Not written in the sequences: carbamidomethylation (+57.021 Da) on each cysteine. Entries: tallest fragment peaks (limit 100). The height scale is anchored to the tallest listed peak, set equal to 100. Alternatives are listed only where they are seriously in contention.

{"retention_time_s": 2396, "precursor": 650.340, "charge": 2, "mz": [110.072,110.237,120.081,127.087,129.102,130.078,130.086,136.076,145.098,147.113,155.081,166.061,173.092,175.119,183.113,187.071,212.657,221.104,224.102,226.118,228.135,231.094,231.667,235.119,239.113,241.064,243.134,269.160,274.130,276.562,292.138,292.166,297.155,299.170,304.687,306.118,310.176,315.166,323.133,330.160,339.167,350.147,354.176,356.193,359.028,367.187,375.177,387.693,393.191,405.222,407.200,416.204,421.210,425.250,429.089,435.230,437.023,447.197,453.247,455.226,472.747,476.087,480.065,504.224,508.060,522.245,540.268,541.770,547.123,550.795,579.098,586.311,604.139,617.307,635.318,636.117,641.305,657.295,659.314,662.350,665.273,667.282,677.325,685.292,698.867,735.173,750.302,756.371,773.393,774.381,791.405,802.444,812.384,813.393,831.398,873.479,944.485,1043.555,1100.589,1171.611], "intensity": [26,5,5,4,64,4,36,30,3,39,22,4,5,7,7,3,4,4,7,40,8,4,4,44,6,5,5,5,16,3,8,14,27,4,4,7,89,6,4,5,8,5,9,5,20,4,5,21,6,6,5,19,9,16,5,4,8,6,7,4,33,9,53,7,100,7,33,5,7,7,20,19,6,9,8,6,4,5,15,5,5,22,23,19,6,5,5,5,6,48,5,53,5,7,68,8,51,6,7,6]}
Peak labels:
147.113 y1
310.176 y2
540.268 y4
677.325 y5
774.381 y6
387.693 y6^2
831.398 y7
416.204 y7^2
944.485 y8
472.747 y8^2
1043.555 y9
1100.589 y10
550.795 y10^2
1171.611 y11
586.311 y11^2
356.193 b5
129.102 y1-18
130.086 y1-17
292.166 y2-18
421.210 y3-18
659.314 y5-18
756.371 y6-18
813.393 y7-18
407.200 y7-18^2
239.113 b4-18
127.087 internal-GP-28
155.081 internal-GP
228.135 internal-AGV
235.119 internal-PH
299.170 internal-AAGV
393.191 internal-GPHT
405.222 internal-LGPH
110.072 Imm-H
136.076 Imm-Y
ID: GAAGVLGPHTEYK [high, 99%]
PTMs: none; Formula: C58H90N16O18; Calculated monoisotopic mass: 1298.6619 Da; Bonds covered: 10 of 12; From protein: Thiamine-triphosphatase (THTPA, Q9BU02); Residues: 68-80; Order not shown by the fragments: G1-A2, T10-E11

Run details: Origin (species): Homo sapiens. Fragmentation mode: HCD.